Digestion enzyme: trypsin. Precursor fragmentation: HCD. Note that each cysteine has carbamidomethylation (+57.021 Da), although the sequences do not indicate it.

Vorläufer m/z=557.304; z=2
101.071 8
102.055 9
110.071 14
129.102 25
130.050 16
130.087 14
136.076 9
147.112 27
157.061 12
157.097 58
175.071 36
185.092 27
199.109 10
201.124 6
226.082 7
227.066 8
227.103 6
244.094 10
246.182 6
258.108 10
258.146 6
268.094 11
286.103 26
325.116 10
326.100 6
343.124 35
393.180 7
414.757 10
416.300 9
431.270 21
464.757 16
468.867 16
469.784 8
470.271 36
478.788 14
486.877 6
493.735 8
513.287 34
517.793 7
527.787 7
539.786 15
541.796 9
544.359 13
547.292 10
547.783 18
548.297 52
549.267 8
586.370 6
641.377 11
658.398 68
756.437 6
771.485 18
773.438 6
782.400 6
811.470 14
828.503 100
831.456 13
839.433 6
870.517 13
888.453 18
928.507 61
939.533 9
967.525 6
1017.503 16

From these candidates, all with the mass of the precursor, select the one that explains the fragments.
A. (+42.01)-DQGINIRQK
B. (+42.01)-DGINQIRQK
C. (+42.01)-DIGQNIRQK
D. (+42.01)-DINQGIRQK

Choose A, (+42.01)-DQGINIRQK. How many b and y ions match? 11 for A, 5 for B, 6 for C and 5 for D.

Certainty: confident, 99%
Labelled peaks:
101.071: imm. Q
129.102: y1-H2O
130.050: a1
130.087: y1-NH3
147.112: y1
258.108: a2
258.146: y2-NH3
268.094: b2-H2O
286.103: b2
325.116: b3-H2O
326.100: b3-NH3
343.124: b3
414.757: y7^2
431.270: y3
470.271: y8-NH3^2
478.788: y8^2
544.359: y4
548.297: parent-H2O^2
641.377: y5-NH3
658.398: y5
771.485: y6
811.470: y7-NH3
828.503: y7
839.433: b7
939.533: y8-NH3